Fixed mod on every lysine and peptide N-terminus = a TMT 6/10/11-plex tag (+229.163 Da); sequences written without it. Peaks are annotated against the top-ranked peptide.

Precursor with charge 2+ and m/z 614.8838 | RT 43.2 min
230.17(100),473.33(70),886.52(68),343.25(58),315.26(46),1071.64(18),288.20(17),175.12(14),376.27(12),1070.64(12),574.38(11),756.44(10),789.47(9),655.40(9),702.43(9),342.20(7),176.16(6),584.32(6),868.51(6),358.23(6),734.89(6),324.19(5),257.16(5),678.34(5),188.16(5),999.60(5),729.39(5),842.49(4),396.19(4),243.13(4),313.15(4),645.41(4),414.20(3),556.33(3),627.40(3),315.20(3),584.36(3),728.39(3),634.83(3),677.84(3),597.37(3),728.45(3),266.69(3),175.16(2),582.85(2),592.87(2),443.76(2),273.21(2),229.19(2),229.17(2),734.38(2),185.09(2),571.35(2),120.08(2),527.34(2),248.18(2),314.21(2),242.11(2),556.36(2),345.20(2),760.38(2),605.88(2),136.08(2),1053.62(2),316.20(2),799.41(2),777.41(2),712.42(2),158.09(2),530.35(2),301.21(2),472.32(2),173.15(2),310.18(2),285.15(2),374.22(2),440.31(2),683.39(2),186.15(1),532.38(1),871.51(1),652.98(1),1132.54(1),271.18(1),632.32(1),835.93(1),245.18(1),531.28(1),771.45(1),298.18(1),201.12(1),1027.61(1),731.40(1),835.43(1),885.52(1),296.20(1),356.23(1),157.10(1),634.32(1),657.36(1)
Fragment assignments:
whole tag 230.17
int. PQS 313.15
a1 315.26
b1 343.25
y1 376.27
int. PQST 414.20
b2 440.31
y6++ 443.76
y2 473.33
y3-H2O 556.36
y3 574.38
parent-H2O++ 605.88
a4 627.40
b4 655.40
a5 728.45
b5 756.44
y5-H2O 771.45
y5 789.47
y6-H2O 868.51
y6 886.52
Peptide candidates: {"LPQSTPK": "70%", "LPSQTPK": "15%", "anything else": "15%"}

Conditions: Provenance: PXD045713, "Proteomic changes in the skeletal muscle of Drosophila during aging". The sample is from Drosophila melanogaster. Sample details: run type: fraction series; strain: w1118; material: thorax (skeletal muscle), male; mixed conditions: age 1 week and 8 weeks; fraction: 2. Proteins were digested with trypsin. Instrument: Orbitrap Fusion (fragmentation by HCD).